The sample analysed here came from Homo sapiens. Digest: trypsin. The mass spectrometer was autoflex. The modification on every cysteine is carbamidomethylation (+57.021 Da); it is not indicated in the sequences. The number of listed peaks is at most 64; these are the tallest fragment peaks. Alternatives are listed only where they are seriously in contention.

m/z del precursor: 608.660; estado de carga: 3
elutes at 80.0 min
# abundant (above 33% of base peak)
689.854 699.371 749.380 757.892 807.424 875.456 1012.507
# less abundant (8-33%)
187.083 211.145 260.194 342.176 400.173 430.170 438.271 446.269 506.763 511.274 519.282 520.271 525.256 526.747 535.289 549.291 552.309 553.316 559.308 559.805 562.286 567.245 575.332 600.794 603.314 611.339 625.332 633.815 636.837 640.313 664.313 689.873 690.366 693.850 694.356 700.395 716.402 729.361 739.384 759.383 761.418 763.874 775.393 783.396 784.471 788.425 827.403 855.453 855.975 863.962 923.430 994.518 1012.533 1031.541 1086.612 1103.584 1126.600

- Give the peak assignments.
  211.145 b2, 260.194 y2, 342.176 internal VQN, 430.170 internal NEW, 438.271 b4, 446.269 y3, 506.763 y8++, 535.289 b5-NH3, 552.309 b5, 559.308 b10-H2O++, 559.805 b10-NH3++, 625.332 b11++, 636.837 y10++, 689.854 b12++, 693.850 y11++, 694.356 y11++ M+1, 699.371 b6, 749.380 y12-NH3++, 757.892 y12++, 788.425 y6, 807.424 y13++, 855.453 y14-NH3++, 863.962 y14++, 875.456 y7, 994.518 y8-H2O, 1012.533 y8

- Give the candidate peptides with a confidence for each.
  PLVQNFLHSVNEWLK
ID confidence: confident